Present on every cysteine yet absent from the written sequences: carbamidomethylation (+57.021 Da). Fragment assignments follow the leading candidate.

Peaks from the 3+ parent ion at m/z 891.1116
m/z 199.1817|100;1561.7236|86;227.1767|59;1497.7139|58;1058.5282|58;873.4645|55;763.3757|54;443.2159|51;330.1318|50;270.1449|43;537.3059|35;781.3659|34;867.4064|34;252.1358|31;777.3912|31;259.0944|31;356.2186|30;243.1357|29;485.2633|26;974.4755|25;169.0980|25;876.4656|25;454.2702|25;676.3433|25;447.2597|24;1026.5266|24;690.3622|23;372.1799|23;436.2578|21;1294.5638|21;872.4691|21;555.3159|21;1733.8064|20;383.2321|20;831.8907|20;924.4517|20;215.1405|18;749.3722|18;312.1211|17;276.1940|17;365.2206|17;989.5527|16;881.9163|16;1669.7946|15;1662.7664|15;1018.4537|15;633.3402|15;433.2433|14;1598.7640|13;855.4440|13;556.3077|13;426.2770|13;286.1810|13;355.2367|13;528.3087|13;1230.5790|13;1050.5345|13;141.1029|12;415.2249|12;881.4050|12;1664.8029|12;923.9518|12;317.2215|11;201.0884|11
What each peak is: 317.22: y3 | 1018.45: y8 | 1294.56: y10 | 1561.72: y13 | 781.37: y13 2+ | 1662.77: y14 | 831.89: y14 2+ | 1733.81: y15 | 867.41: y15 2+ | 923.95: y16 2+ | 974.48: y17 2+ | 1058.53: y19 2+ | 227.18: b2 | 356.22: b3 | 485.26: b4 | 556.31: b5 | 1598.76: y14-CH4SO | 1026.53: y19-CH4SO 2+ | 199.18: a2 | 528.31: a5 | 252.14: int. PAT-H2O | 270.14: int. PAT | 312.12: int. EEA-H2O | 330.13: int. EEA | 372.18: int. IEE | 383.23: int. PATI | 443.22: int. IEEA | 454.27: int. PATIA | 555.32: int. PATIAT | 924.45: y16 2+ iso1
What it could be:
1. IIEEAPATIATPAVFEHM[Oxidation]EQCAVK	high, 99%
PTMs: oxidation on M18
Molecular formula: C117H187N29O38S2
Monoisotopic mass: 2670.3033 Da
Mass error: +3.6 ppm
Backbone bonds with an ion: 12 of 23
Source protein: Acetyl-CoA carboxylase 1 (ACACA, Q13085)

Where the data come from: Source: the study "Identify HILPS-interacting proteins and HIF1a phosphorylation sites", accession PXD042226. organism=Homo sapiens. Conditions of this sample: material: RNA pull-down eluate; treatment: bait: biotinylated antisense HILPS RNA (control). Enzyme: trypsin. These are HCD spectra acquired on Q Exactive.